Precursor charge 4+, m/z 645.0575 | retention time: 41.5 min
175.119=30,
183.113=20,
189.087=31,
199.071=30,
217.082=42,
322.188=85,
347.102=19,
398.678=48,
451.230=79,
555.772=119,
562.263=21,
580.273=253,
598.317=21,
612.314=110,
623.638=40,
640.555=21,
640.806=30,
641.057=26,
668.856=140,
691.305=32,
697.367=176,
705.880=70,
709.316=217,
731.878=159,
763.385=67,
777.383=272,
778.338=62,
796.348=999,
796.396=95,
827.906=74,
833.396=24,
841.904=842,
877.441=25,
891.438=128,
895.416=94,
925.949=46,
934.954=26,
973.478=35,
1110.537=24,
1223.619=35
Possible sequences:
1) KSALC[Carbamidomethyl]GEQVHILGC[Carbamidomethyl]EVSEEEFR (confidence 0.99)
Calculated mass: 2576.1999 Da
Error: +0.4 ppm
Share of listed intensity explained: 89%
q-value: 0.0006
Precursor neutral mass: 2576.201 Da
Residues the ladder does not order: K1-V9
Fragment annotation: 796.348 -> y6 | 841.904 -> b15^2 | 777.383 -> b14^2 | 580.273 -> y4 | 709.316 -> y5 | 697.367 -> b13^2 | 668.856 -> b12^2 | 891.438 -> b16^2 | 555.772 -> b10^2 | 612.314 -> b11^2 | 895.416 -> y7 | 322.188 -> y2 | 451.230 -> y3 | 778.338 -> y6-H2O | 398.678 -> y6^2 | 925.949 -> b17-H2O^2 | 217.082 -> int. SE | 623.638 -> b17^3 | 973.478 -> b9 | 1223.619 -> b11 | 691.305 -> y5-H2O | 189.087 -> int. SE-CO | 175.119 -> y1 | 640.806 -> parent-NH3^4 | 199.071 -> int. SE-H2O | 934.954 -> b17^2 | 641.057 -> parent-NH3^4 13C | 833.396 -> b15-NH3^2 | 1110.537 -> b10 | 640.555 -> parent-H2O^4 | 562.263 -> y4-H2O | 347.102 -> int. C[Carbamidomethyl]GE

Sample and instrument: Proteolysis was carried out with trypsin. The peptides were measured on Orbitrap Fusion Lumos.